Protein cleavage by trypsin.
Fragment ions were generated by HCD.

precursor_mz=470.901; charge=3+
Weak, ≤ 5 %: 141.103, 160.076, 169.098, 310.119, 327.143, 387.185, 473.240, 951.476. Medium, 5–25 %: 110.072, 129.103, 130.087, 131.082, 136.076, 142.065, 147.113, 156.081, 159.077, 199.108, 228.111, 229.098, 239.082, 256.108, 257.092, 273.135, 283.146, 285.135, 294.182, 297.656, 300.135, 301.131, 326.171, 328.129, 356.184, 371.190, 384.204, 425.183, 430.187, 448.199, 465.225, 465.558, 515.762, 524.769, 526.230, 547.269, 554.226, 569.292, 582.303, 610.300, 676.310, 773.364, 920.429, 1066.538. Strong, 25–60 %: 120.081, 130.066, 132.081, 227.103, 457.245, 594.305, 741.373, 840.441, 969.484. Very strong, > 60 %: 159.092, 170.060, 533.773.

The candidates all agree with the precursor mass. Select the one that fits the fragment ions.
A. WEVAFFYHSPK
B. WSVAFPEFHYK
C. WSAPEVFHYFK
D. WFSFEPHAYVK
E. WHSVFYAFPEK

C, that is, WSAPEVFHYFK. b and y ions with a match: 1 for A, 4 for B, 12 for C, 1 for D and 1 for E.

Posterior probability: 99%
Assigned peaks: y1 = 147.113 | y2 = 294.182 | y3 = 457.245 | y4 = 594.305 | y4(2+) = 297.656 | y5 = 741.373 | y5(2+) = 371.190 | y6 = 840.441 | y7 = 969.484 | y8 = 1066.538 | y8(2+) = 533.773 | y8(3+) = 356.184 | y9(2+) = 569.292 | y1-18 = 129.103 | y1-17 = 130.087 | y7-18 = 951.476 | y8-18(2+) = 524.769 | b2-18 = 256.108 | b3-18 = 327.143 | p-17(3+) = 465.225 | int. SA-28 = 131.082 | int. AP-28 = 141.103 | int. SA = 159.077 | int. AP = 169.098 | int. PE-28 = 199.108 | int. PE = 227.103 | int. HY-28 = 273.135 | int. FH = 285.135 | int. HY = 301.131 | int. PEV = 326.171 | int. VFH = 384.204 | int. FHY = 448.199 | int. PEVF = 473.240 | int. VFHY = 547.269 | int. PEVFH = 610.300 | int. PEVFHY = 773.364 | immonium H = 110.072 | immonium F = 120.081 | immonium Y = 136.076 | immonium W = 159.092 | p-17(3+) M+1 = 465.558